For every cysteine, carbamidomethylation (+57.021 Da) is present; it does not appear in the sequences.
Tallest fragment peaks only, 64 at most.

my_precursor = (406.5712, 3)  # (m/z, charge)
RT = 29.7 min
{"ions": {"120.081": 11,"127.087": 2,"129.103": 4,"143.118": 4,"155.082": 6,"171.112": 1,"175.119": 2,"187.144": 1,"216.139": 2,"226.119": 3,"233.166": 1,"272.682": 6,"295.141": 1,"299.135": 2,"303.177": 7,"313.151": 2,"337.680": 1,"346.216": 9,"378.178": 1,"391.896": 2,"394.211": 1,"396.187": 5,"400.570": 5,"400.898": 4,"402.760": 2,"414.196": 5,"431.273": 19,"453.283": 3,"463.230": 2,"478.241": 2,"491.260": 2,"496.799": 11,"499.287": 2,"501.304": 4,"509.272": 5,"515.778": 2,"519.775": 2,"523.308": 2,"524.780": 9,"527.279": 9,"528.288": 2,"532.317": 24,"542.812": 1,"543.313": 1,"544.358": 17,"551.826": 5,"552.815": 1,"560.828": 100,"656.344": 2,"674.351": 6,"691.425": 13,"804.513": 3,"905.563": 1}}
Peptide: PGASTLFLKQR
Estimated probability: 99%
Modifications: none
Elemental formula: C55H92N16O15
Residues the ladder does not order: none
Assigned peaks: [(120.081, "immonium F"), (127.087, "a2"), (155.082, "b2"), (175.119, "y1"), (216.139, "y3++"), (226.119, "b3"), (272.682, "y4++"), (295.141, "b4-H2O"), (303.177, "y2"), (313.151, "b4"), (346.216, "y5++"), (396.187, "b5-H2O"), (400.570, "prec-H2O+++"), (400.898, "prec-NH3+++"), (402.760, "y6++"), (414.196, "b5"), (431.273, "y3"), (453.283, "y7++"), (496.799, "y8++"), (499.287, "a6"), (509.272, "b6-H2O"), (523.308, "y9-H2O++"), (527.279, "b6"), (532.317, "y9++"), (544.358, "y4"), (551.826, "y10-H2O++"), (560.828, "y10++"), (656.344, "b7-H2O"), (674.351, "b7"), (691.425, "y5"), (804.513, "y6"), (905.563, "y7")]

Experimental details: Conditions of this sample: run type: standard. Fragmented by HCD. Sample: chemically synthesised peptides.